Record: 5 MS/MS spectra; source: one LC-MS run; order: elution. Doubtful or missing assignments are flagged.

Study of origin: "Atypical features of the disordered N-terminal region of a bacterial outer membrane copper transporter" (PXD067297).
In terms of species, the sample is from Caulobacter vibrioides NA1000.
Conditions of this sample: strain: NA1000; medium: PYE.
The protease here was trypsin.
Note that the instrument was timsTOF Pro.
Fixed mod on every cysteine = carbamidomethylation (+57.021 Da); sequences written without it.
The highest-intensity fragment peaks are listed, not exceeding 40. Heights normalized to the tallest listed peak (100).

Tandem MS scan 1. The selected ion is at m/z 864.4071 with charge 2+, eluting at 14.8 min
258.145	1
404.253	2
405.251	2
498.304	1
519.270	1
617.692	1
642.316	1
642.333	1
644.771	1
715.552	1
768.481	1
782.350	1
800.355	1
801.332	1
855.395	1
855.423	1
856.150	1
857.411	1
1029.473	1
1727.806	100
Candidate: RQIEDTTSDYDKEK
Confidence in the match: 60%
Interpreted peaks:
404.253  y3
519.270  y4
642.316  b5
258.145  y2-H2O
782.350  b13-H2O^2+
855.395  precursor-H2O^2+
1727.806  precursor

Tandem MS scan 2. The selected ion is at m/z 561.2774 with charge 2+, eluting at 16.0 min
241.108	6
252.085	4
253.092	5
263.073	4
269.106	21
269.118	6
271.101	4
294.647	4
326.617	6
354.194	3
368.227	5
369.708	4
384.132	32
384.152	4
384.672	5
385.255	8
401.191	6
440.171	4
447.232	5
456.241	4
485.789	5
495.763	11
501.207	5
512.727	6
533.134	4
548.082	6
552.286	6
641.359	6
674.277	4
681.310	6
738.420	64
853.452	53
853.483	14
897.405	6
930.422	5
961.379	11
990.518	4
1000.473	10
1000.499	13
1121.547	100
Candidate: MHDPQQPIR
Confidence in the match: 99%
Matched intensity: 66%
Interpreted peaks:
385.255  y3
738.420  y6
853.452  y7
990.518  y8
495.763  y8^2+
269.106  b2
384.132  b3
368.227  y3-NH3
930.422  b8-NH3
241.108  a2
1121.547  precursor
253.092  int HD

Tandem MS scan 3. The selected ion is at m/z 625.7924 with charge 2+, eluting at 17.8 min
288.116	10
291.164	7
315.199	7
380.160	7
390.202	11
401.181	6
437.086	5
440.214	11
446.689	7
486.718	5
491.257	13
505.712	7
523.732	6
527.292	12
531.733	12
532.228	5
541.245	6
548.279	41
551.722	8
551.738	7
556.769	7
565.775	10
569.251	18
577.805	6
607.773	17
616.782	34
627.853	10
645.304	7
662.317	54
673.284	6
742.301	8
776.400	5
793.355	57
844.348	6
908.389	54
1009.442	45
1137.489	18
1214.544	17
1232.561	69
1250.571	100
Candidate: LGATDMNGTTNR
Confidence in the match: 99%
Matched intensity: 67%
Interpreted peaks:
390.202  y3
491.257  y4
548.279  y5
662.317  y6
793.355  y7
908.389  y8
1009.442  y9
1137.489  y11
569.251  y11^2+
645.304  y6-NH3
531.733  y10-H2O^2+
532.228  y10-NH3^2+
440.214  b5-H2O
844.348  b9-NH3
616.782  precursor-H2O^2+
1250.571  precursor
288.116  int ATD

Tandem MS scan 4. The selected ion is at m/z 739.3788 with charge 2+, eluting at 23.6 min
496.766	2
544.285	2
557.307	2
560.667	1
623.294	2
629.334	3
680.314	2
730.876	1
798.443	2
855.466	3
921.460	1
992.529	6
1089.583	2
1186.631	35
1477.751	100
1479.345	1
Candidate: YGAPPHGGLAPGIDR
Confidence in the match: 99%
Matched intensity: 97%
Interpreted peaks:
557.307  y5
798.443  y8
855.466  y9
992.529  y10
496.766  y10^2+
1089.583  y11
1186.631  y12
629.334  y13^2+
623.294  b6
680.314  b7
921.460  b10
730.876  precursor-NH3^2+
1477.751  precursor

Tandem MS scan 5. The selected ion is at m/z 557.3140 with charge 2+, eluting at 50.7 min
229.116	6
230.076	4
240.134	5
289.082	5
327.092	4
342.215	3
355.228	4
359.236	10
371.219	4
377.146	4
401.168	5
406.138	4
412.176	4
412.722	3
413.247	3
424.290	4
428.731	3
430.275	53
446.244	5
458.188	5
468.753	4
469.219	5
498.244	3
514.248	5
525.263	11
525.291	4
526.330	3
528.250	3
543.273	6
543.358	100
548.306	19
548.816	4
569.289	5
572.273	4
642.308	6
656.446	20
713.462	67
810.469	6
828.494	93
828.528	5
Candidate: GDLDGLLALAR
Confidence in the match: 99%
Matched intensity: 77%
Interpreted peaks:
359.236  y3
430.275  y4
543.358  y5
656.446  y6
713.462  y7
828.494  y8
401.168  b4
458.188  b5
342.215  y3-NH3
413.247  y4-NH3
526.330  y5-NH3
810.469  y8-H2O
548.306  precursor-H2O^2+
229.116  int DL